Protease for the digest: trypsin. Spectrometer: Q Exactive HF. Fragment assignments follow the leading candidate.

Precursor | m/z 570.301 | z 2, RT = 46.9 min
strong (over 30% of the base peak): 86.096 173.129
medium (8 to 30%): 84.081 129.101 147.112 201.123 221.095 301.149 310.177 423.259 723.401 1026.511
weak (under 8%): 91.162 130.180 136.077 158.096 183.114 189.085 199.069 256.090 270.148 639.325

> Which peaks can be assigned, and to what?
147.11 y1, 310.18 y2, 423.26 y3, 723.40 y7, 1026.51 y10, 201.12 b2, 129.10 y1-18, 183.11 b2-18, 270.15 b3-18, 173.13 a2, 301.15 internal-GSGV, 84.08 immonium K-17, 86.10 immonium L/I, 136.08 immonium Y

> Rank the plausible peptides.
- ISSEGSGVIYK, probability 99%

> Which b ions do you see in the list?
b2.

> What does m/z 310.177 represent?
For m/z 310.177, the assignment is y2: the last 2 residues (YK), charge 1+.

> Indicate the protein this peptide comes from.
Serine protease (SPD_2068, A0A0H2ZQD7, Streptococcus pneumoniae), residues 99 to 109.